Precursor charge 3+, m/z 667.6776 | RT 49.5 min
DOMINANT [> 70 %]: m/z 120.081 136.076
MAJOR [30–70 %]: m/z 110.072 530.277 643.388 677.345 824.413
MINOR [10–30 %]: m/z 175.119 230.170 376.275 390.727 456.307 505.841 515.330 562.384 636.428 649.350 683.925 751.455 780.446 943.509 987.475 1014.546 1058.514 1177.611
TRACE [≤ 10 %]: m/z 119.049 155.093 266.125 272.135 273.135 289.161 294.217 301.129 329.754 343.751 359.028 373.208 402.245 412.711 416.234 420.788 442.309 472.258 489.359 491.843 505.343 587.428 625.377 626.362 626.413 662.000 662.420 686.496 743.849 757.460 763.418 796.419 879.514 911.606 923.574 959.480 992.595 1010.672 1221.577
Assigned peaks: {"y1": 175.119, "y2": 289.161, "y3": 402.245, "y4": 515.330, "y5": 643.388, "y6": 780.446, "y6²⁺": 390.727, "y7": 943.509, "y7²⁺": 472.258, "y8": 1014.546, "y9": 1177.611, "b2": 416.234, "b3": 530.277, "b4": 677.345, "b5": 824.413, "b6": 987.475, "b7": 1058.514, "b8": 1221.577, "b10²⁺": 743.849, "y2-NH3": 272.135, "y5-NH3": 626.362, "y6-NH3": 763.418, "a4": 649.350, "a5": 796.419, "a6": 959.480, "precursor-NH3³⁺": 662.000, "internal HQ": 266.125, "internal YH-CO": 273.135, "internal YH": 301.129, "imm(H)": 110.072, "imm(F)": 120.081, "imm(Y)": 136.076, "tag ion": 230.170}
Matches:
* (+229.16)-GENFFYAYHQLLNR (0.99)
Modified residues: a TMT 6/10/11-plex tag on the N-terminus
Calculated monoisotopic mass: 2000.0107 Da
Precursor mass error: +0.1 ppm
Intensity explained: 73%
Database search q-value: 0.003
Protein: Cryptocyanin (A0A0A6ZD98)
Order not shown by the fragments: G1-E2

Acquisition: The specimen is from Eriocheir sinensis. Sample conditions: material: androgenic gland. Protein digestion was performed with trypsin. Fragment spectra were generated by HCD and measured on Q Exactive HF.